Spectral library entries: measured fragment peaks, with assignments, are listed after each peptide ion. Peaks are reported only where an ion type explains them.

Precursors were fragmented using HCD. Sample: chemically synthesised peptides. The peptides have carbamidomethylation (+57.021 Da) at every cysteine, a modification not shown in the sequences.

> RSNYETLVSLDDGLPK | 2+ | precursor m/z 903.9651
{129.102, 19} [y1-H2O]
{147.113, 12} [y1]
{226.155, 16} [y2-H2O]
{244.165, 100} [y2]
{414.272, 21} [y4]
{482.249, 5} [b8^2]
{516.758, 3} [b9-H2O^2]
{529.297, 12} [y5]
{573.301, 5} [b10-H2O^2]
{650.294, 5} [b5]
{725.849, 4} [b13^2]
{817.394, 3} [y15-NH3^2]
{830.918, 3} [b15^2]
{844.437, 7} [y8]
{864.420, 10} [b7]
{894.967, 19} [p-H2O^2]
{895.457, 25} [p-NH3^2]
{935.490, 4} [a8]
{963.490, 22} [b8]
{1050.526, 6} [b9]
{1163.598, 5} [b10]
{1278.629, 19} [b11]
{1393.660, 27} [b12]
{1450.682, 20} [b13]
{1535.770, 24} [a14]
{1546.725, 5} [b14-NH3]
{1563.764, 98} [b14]
Posterior probability: 0.99

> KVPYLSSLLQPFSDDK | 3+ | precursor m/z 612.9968
{120.081, 2} [imm(F)]
{129.102, 11} [y1-H2O]
{147.113, 1} [y1]
{217.134, 1} [int(PF-CO)]
{228.170, 4} [b2]
{233.128, 1} [int(PY-CO)]
{242.150, 7} [int(LQ)]
{245.128, 2} [int(PF)]
{261.124, 2} [int(PY)]
{262.140, 6} [y2]
{270.145, 1} [int(LSS-H2O)]
{288.155, 1} [int(LSS)]
{301.189, 1} [b5^2]
{354.664, 23} [y6^2]
{374.207, 3} [int(PYL)]
{377.167, 2} [y3]
{379.216, 4} [b7-H2O^2]
{401.240, 2} [int(LSSL)]
{409.688, 7} [y7-H2O^2]
{418.693, 2} [y7^2]
{435.758, 9} [b8-H2O^2]
{444.763, 5} [b8^2]
{447.187, 4} [int(PFSD)]
{461.238, 2} [int(PYLS)]
{464.199, 7} [y4]
{466.722, 2} [y8-NH3^2]
{488.287, 3} [b4]
{501.305, 6} [b9^2]
{548.274, 1} [int(PYLSS)]
{562.214, 4} [int(PFSDD)]
{565.336, 4} [b10^2]
{601.370, 4} [b5]
{611.268, 6} [y5]
{661.356, 3} [int(PYLSSL)]
{670.393, 1} [b6-H2O]
{688.403, 2} [b6]
{690.313, 3} [y6-H2O]
{708.320, 100} [y6]
{757.424, 9} [b7-H2O]
{775.436, 13} [b7]
{805.408, 2} [y14^2]
{818.368, 5} [y7-H2O]
{819.353, 17} [y7-NH3]
{836.379, 11} [y7]
{860.525, 2} [a8]
{870.508, 3} [b8-H2O]
{888.519, 34} [b8]
{949.463, 9} [y8]
{973.608, 1} [a9]
{1001.604, 14} [b9]
{1129.662, 8} [b10]
Posterior probability: 0.99

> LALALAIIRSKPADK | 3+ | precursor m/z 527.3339
{129.102, 2} [y1-H2O]
{147.113, 2} [y1]
{157.134, 24} [a2]
{185.129, 31} [b2]
{256.166, 2} [int(ALA)]
{298.212, 7} [b3]
{341.255, 1} [a4]
{369.250, 4} [b4]
{430.229, 4} [y4]
{465.961, 10} [y13^3]
{482.332, 1} [b5]
{514.318, 3} [y9^2]
{549.836, 11} [y10^2]
{597.371, 1} [y11-H2O^2]
{606.377, 25} [y11^2]
{615.407, 1} [b12-H2O^2]
{632.893, 3} [y12-H2O^2]
{641.896, 48} [y12^2]
{689.435, 5} [y13-H2O^2]
{698.438, 100} [y13^2]
{724.954, 2} [y14-H2O^2]
{733.957, 38} [y14^2]
Posterior probability: 0.99

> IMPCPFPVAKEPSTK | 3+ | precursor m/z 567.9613
{120.081, 59} [imm(F)]
{129.102, 100} [y1-H2O]
{130.086, 21} [y1-NH3]
{133.043, 18} [imm(C(cam))]
{147.113, 32} [y1]
{217.135, 84} [a2]
{245.130, 26} [b2]
{248.159, 7} [y2]
{268.165, 8} [int(PVA)]
{396.260, 8} [int(PVAK)]
{405.160, 16} [int(CPF)]
{432.244, 35} [y4]
{478.774, 23} [y9^2]
{502.207, 21} [b4]
{525.304, 14} [int(PVAKE)]
{543.279, 8} [y5-H2O]
{552.310, 8} [y10^2]
{561.290, 7} [y5]
{562.287, 7} [p-NH3^3]
{600.834, 8} [y11^2]
{689.372, 10} [y6]
{729.388, 6} [y13^2]
{760.420, 24} [y7]
{956.540, 37} [y9]
{1200.657, 14} [y11]
Posterior probability: 0.99

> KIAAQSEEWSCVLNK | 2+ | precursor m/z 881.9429
{129.102, 98} [y1-H2O]
{147.113, 18} [y1]
{159.091, 5} [imm(W)]
{224.175, 6} [b2-H2O]
{242.187, 17} [b2]
{243.144, 8} [y2-H2O]
{244.128, 12} [y2-NH3]
{261.155, 71} [y2]
{271.139, 10} [int(AAQ)]
{313.222, 17} [b3]
{356.266, 13} [a4]
{374.239, 52} [y3]
{384.260, 18} [b4]
{473.307, 14} [y4]
{495.294, 9} [b5-NH3]
{512.318, 19} [b5]
{599.349, 9} [b6]
{633.340, 19} [y5]
{645.794, 8} [b11^2]
{695.324, 8} [b12^2]
{720.367, 36} [y6]
{728.394, 20} [b7]
{751.870, 6} [b13^2]
{761.359, 7} [y13^2]
{809.391, 12} [y14-NH3^2]
{857.431, 27} [b8]
{872.936, 63} [p-H2O^2]
{873.430, 100} [p-NH3^2]
{906.449, 37} [y7]
{1035.493, 26} [y8]
{1043.516, 25} [b9]
{1130.548, 16} [b10]
{1164.539, 21} [y9]
{1251.568, 66} [y10]
{1290.584, 17} [b11]
{1361.632, 7} [y11-H2O]
{1362.607, 14} [y11-NH3]
{1379.636, 30} [y11]
{1389.642, 50} [b12]
{1450.672, 38} [y12]
{1502.732, 35} [b13]
{1521.707, 80} [y13]
{1616.766, 10} [b14]
{1617.771, 12} [y14-NH3]
{1634.797, 16} [y14]
Posterior probability: 0.99

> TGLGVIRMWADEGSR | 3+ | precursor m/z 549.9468
{131.082, 4} [a2]
{143.118, 2} [int(GL-CO)]
{159.077, 11} [b2]
{159.091, 2} [imm(W)]
{171.113, 2} [int(GL)]
{175.119, 3} [y1]
{254.148, 1} [b3-H2O]
{272.161, 3} [b3]
{319.173, 7} [y3]
{329.181, 2} [b4]
{448.215, 16} [y4]
{543.942, 4} [p-H2O^3]
{554.252, 4} [y9^2]
{563.241, 5} [y5]
{610.795, 21} [y10^2]
{634.278, 5} [y6]
{660.329, 13} [y11^2]
{679.835, 3} [y12-H2O^2]
{688.840, 100} [y12^2]
{745.382, 25} [y13^2]
{773.893, 24} [y14^2]
{820.356, 2} [y7]
{951.397, 3} [y8]
Posterior probability: 0.99